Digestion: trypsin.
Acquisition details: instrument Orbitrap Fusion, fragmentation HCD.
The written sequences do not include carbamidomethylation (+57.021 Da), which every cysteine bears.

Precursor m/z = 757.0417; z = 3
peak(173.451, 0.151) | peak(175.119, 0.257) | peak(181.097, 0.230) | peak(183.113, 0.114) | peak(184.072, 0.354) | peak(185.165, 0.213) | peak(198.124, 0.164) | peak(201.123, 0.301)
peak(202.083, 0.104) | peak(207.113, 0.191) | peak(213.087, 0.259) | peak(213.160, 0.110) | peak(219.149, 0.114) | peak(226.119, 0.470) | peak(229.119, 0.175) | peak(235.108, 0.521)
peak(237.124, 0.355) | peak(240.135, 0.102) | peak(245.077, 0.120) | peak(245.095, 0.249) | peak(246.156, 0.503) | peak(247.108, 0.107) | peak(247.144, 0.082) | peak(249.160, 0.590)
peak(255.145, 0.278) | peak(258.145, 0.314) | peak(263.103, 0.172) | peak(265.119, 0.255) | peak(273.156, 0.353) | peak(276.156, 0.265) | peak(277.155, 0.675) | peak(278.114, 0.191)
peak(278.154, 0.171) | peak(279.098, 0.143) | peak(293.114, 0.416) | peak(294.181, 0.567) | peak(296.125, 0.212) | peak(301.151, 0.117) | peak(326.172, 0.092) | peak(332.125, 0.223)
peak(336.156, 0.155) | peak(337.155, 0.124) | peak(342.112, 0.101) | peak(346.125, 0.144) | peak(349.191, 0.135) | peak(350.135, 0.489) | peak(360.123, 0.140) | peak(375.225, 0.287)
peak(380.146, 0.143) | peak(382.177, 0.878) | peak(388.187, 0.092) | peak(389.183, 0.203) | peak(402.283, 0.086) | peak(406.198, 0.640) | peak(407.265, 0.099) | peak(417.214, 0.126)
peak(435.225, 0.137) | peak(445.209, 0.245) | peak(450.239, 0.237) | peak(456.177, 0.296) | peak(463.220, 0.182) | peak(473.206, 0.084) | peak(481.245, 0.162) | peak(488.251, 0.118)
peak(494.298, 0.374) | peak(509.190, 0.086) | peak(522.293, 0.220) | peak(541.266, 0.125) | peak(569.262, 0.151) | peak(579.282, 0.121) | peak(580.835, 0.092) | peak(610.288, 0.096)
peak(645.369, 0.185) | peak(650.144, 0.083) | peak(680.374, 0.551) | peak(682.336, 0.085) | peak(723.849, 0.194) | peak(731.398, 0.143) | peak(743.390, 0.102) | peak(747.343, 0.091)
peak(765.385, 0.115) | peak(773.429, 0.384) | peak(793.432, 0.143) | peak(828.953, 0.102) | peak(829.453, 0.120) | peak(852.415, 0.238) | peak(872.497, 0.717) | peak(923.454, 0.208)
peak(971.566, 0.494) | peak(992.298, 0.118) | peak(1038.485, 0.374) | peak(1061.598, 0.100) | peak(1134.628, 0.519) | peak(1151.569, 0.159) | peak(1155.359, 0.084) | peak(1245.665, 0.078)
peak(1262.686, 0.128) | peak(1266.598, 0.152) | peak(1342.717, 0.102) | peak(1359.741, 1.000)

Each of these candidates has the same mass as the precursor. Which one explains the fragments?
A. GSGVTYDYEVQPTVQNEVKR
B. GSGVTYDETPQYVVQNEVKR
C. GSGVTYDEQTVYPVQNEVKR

B, namely GSGVTYDETPQYVVQNEVKR.

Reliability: 99%
Peak annotations: y1 = 175.119, y3 = 402.283, y5 = 645.369, y6 = 773.429, y7 = 872.497, y8 = 971.566, y9 = 1134.628, y10 = 1262.686, y11 = 1359.741, y11++ = 680.374, b3 = 202.083, b4 = 301.151, y10-NH3 = 1245.665, y11-NH3 = 1342.717, b3-H2O = 184.072, a4 = 273.156, internal GVT-H2O = 240.135, internal GVT = 258.145, internal DET = 346.125, internal TYD = 380.146, internal PQY = 389.183, internal PQYV = 488.251, internal TYDE = 509.190